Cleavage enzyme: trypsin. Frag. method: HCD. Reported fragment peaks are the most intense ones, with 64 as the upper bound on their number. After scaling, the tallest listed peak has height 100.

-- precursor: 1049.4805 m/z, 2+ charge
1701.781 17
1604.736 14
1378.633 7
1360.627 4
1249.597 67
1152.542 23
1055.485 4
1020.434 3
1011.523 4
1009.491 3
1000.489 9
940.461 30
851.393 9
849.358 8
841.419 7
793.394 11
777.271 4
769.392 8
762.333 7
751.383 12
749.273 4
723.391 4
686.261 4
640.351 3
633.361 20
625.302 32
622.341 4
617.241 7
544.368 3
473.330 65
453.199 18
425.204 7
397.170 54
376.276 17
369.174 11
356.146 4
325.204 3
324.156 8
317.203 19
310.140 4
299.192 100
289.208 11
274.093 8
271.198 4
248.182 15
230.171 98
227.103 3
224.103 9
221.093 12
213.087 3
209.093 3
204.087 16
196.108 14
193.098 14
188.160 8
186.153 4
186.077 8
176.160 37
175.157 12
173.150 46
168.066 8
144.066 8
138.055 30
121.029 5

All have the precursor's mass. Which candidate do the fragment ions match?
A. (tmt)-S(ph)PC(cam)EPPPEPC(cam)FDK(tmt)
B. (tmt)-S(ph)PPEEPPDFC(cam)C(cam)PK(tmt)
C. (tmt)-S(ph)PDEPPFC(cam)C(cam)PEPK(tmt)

B; (tmt)-S(ph)PPEEPPDFC(cam)C(cam)PK(tmt). Matching the b and y ions to the spectrum gives 5 for A, 15 for B and 6 for C.

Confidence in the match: confident
Peak annotations: {"intact tag": 230.171, "y8": 1249.597, "y2": 473.330, "b1": 397.170, "y8^2": 625.302, "y5": 940.461, "y7": 1152.542, "y3": 633.361, "internal-PPEE": 453.199, "y1": 376.276, "y12": 1701.781, "y11": 1604.736, "b5-H3PO4": 751.383, "y4": 793.394, "a1": 369.174, "y12^2": 851.393, "prec-H3PO4^2": 1000.489, "internal-PPE": 324.156, "b5": 849.358, "y9": 1378.633, "internal-PPDFC(cam)": 617.241, "b4-H3PO4": 622.341, "y6": 1055.485, "internal-PPD": 310.140, "internal-PPDFC(cam)C(cam)": 777.271, "internal-PEE": 356.146, "y9-H2O": 1360.627, "internal-PE": 227.103, "internal-PE-H2O": 209.093, "internal-PD": 213.087}